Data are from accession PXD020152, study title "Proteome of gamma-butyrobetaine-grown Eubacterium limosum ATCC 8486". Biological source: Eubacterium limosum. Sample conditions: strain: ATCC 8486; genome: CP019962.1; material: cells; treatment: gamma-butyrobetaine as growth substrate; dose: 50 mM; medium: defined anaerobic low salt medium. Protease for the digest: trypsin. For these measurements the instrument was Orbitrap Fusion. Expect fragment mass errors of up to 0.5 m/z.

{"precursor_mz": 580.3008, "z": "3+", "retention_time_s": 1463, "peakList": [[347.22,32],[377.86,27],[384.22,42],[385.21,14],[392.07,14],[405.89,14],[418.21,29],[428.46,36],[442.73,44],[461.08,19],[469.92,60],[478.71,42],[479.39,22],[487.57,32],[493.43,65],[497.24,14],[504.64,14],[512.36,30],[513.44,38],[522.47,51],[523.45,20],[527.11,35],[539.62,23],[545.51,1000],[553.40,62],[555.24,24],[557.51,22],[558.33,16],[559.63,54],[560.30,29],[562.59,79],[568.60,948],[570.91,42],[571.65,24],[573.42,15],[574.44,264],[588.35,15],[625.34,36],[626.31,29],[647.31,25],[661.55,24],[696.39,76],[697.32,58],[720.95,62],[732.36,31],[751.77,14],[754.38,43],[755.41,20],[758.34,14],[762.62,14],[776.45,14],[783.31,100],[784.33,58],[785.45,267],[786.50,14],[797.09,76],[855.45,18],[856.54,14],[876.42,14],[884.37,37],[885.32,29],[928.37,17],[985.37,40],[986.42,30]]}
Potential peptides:
1. KVGVQIETTSDYAAEK [secure, 99%]
Chemical formula: C75H123N19O28; Precursor mass error: +1.2 ppm; Intensity explained: 20%; Bond coverage: 9 of 15; Organism: Eubacterium limosum; Stretches of unproven order: K1-V4, S10-Y12, E15-K16
Fragment assignments:
347.22	y3
384.22	b4
385.21	b4 iso1
418.21	y4
442.73	y8^2+
478.71	b9^2+
512.36	b5
574.44	parent-H2O^3+
625.34	b6
732.36	b14^2+
754.38	b7
755.41	b7 iso1
783.31	y7
784.33	y7 iso1
855.45	b8
884.37	y8
985.37	y9
986.42	y9 iso1